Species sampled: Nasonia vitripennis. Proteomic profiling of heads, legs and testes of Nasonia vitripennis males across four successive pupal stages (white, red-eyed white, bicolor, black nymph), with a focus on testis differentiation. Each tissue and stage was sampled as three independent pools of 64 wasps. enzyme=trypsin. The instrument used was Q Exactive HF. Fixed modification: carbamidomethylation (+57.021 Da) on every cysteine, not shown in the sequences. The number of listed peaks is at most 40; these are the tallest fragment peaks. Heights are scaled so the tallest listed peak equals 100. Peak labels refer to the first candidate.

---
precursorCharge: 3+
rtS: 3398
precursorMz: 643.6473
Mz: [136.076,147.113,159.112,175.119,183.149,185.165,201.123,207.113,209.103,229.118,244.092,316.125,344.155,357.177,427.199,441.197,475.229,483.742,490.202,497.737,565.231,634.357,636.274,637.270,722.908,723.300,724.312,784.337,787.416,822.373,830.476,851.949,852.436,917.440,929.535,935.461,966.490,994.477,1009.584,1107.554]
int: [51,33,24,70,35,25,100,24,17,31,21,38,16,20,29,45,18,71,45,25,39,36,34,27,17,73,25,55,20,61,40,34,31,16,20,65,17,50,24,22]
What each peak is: y1 (147.113); y8 (994.477); y8²⁺ (497.737); y9 (1107.554); b9 (822.373); b10 (935.461); b10-H2O (917.440)
Peptide call: TTTLSSSGSIETGFHEFK
Certainty: 45%
Other contenders: LSYNQQNAEHNTRPTR 5%; none of these 50%
Measured neutral mass: 1927.920 Da